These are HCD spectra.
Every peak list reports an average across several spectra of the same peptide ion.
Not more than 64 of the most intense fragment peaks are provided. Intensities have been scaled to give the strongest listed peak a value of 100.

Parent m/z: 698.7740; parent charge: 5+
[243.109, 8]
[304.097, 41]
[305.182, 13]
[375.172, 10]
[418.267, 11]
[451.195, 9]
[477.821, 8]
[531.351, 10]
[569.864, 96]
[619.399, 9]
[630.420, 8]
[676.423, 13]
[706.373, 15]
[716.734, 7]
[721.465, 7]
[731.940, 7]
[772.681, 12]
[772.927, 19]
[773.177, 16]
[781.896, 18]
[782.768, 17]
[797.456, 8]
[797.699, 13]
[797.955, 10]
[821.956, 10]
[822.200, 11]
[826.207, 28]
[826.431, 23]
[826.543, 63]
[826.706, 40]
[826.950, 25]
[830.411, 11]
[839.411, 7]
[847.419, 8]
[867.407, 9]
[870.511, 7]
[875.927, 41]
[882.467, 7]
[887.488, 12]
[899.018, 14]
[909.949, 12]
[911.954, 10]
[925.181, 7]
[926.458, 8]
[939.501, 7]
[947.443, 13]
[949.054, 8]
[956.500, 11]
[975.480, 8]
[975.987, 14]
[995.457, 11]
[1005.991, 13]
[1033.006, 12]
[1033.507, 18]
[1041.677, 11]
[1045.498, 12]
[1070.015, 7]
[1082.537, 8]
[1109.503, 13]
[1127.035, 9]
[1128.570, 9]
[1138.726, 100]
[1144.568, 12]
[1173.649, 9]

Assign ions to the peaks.
305.182 (y3) | 418.267 (y4) | 531.351 (y5) | 630.420 (y6) | 826.543 (y8) | 477.821 (y9(2+)) | 1041.677 (y10) | 1138.726 (y11) | 569.864 (y11(2+)) | 619.399 (y12(2+)) | 676.423 (y13(2+)) | 870.511 (y16(2+)) | 899.018 (y17(2+)) | 716.734 (y20(3+)) | 1173.649 (y22(2+)) | 782.768 (y22(3+)) | 887.488 (y25(3+)) | 925.181 (y26(3+)) | 304.097 (b3) | 830.411 (b8) | 1045.498 (b10) | 1144.568 (b11) | 847.419 (b16(2+)) | 875.927 (b17(2+)) | 1005.991 (b19(2+)) | 1070.015 (b20(2+)) | 1127.035 (b21(2+)) | 731.940 (y14-NH3(2+)) | 867.407 (b17-NH3(2+)) | 243.109 (QN internal) | 451.195 (PTHD internal)

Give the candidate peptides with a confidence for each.
GMDVADKISQVPTHDVGPYQNVPSKPVVILSAK
Probability correct: 99%
Alternative assignments: -

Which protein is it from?
Peptidyl-prolyl cis-trans isomerase A (ppiA, P0AFL3), residues 155 to 187.